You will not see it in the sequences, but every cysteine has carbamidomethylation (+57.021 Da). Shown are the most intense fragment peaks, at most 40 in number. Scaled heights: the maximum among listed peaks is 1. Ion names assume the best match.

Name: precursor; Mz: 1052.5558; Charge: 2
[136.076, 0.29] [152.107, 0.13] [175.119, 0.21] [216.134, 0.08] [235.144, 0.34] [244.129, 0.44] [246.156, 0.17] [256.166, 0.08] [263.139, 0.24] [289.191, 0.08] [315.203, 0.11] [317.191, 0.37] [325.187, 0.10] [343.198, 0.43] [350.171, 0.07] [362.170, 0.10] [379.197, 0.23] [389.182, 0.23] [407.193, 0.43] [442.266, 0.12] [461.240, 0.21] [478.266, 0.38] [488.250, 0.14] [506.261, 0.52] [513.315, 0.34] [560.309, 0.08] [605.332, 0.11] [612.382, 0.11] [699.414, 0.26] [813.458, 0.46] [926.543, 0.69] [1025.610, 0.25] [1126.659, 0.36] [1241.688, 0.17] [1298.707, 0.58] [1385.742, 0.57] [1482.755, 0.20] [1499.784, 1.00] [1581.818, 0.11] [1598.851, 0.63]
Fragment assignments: Imm-Y (136.076); y1+ (175.119); a2+ (235.144); internal-SGV (244.129); y2+ (246.156); internal-GVV (256.166); b2+ (263.139); y3+ (317.191); internal-SGVV (343.198); b3+ (350.171); a4+ (379.197); b4-H2O+ (389.182); b4+ (407.193); a5+ (478.266); b5-H2O+ (488.250); b5+ (506.261); y4+ (513.315); b6+ (605.332); y5+ (612.382); y6+ (699.414); y7+ (813.458); y8+ (926.543); y9+ (1025.610); y10+ (1126.659); y11+ (1241.688); y12+ (1298.707); y13+ (1385.742); y14-NH3+ (1482.755); y14+ (1499.784); y15-NH3+ (1581.818); y15+ (1598.851)
Candidates, best first:
* VYSGVVNSGDTVLNSVK(+68.03)AAR [confident]
Formula: C91H150N26O31; Theoretical neutral mass: 2103.0960 Da; Precursor error: +0.5 ppm; Share of listed intensity explained: 91%; Bonds covered: 18 of 19; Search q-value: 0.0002; Protein: Elongation factor G (fusA, P0A6N0); Position in protein: 338-357; Species: Escherichia coli; Observed mass: 2103.097 Da; Stretches of unproven order: V1-Y2

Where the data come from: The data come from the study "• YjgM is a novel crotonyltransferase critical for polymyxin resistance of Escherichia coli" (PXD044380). organism=Escherichia coli. The study asks whether lysine crotonylation occurs in Escherichia coli and how the crotonyltransferase YjgM affects polymyxin resistance through crotonylation of PmrA. Crotonylated peptides were enriched from whole-cell protein digests and analysed by LC-MS/MS. Only one wild-type run is deposited here. Experimental condition: material: whole-cell protein; genotype: wild type; extract: crotonyl-lysine peptide enrichment. The protein sample was treated with trypsin for digestion. Fragmentation was carried out by HCD, with Q Exactive as the instrument.